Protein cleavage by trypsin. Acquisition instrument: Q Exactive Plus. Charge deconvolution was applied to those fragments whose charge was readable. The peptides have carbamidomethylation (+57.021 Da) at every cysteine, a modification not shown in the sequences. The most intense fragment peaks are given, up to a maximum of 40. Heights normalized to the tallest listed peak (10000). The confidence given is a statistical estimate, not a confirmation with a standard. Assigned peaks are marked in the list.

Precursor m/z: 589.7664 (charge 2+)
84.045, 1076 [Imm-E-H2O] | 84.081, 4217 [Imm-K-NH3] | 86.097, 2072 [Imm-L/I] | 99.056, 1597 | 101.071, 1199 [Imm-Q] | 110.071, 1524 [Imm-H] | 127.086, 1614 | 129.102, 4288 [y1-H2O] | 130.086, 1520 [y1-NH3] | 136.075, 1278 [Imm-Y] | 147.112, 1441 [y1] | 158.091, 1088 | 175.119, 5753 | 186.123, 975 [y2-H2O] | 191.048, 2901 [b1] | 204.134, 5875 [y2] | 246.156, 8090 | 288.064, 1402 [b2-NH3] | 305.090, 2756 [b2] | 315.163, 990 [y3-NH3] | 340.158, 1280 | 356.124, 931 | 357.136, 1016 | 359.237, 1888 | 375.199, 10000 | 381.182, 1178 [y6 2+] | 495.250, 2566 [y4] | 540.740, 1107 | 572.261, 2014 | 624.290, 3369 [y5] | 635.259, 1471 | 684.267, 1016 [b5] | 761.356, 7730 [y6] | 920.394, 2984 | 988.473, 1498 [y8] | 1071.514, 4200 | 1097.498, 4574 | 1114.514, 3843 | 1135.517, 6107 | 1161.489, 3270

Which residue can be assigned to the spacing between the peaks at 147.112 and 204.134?
The two peaks differ by 57.022; this matches glycine (G), residue mass 57.021.

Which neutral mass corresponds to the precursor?
It is 1177.518 Da, since (m/z − 1.00728) × 2 gives that value.

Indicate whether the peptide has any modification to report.
Yes. Present: carbamylation on the N-terminus and oxidation on M1.

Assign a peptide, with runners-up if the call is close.
[Carbamyl]-M[Oxidation]NLHEYQGK (0.90)